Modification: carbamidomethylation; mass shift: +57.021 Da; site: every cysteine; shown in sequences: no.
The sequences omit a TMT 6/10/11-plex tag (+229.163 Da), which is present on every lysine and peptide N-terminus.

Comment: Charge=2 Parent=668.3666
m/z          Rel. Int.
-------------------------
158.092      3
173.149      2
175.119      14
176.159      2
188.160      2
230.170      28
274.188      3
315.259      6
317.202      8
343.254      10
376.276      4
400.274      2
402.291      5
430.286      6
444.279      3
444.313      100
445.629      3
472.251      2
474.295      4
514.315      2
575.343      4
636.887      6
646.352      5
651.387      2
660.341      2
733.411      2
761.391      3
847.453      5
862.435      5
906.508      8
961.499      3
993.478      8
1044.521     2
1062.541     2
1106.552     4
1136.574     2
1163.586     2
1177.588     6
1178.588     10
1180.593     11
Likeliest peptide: LMTTGNNTVR
ID confidence: near certain, 99%
Competing matches: none
PTMs: only the fixed ones
Calculated mass: 1334.7179 Da
Error: +0.5 ppm
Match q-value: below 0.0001
Source protein: Ubiquitin-conjugating enzyme E2 Z (Ube2z, Q3B7D1)
Protein positions: 169-178
Protein's organism: Rattus norvegicus
Precursor neutral mass: 1334.719 Da
Order not fixed by the main ion series: none
Fragment annotation:
230.170 cleaved tag
175.119 y1
343.254 b1
993.478 y9
315.259 a1
862.435 y8
847.453 b6
474.295 b2
575.343 b3
961.499 b7
158.092 y1-NH3
761.391 y7
274.188 y2
733.411 b5
660.341 y6
1062.541 b8
472.251 y4-NH3

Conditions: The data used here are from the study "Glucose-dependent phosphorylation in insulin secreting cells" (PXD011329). Sample origin: Rattus norvegicus. Sample conditions: strain: INS-1E; material: cell lysate; medium: Krebs-Ringer bicarbonate HEPES buffer; multiplexed conditions: high glucose 16.7 mM and low glucose 2.5 mM at 5, 30 and 60 min. Protease for the digest: trypsin. Spectrometer: LTQ Orbitrap Elite.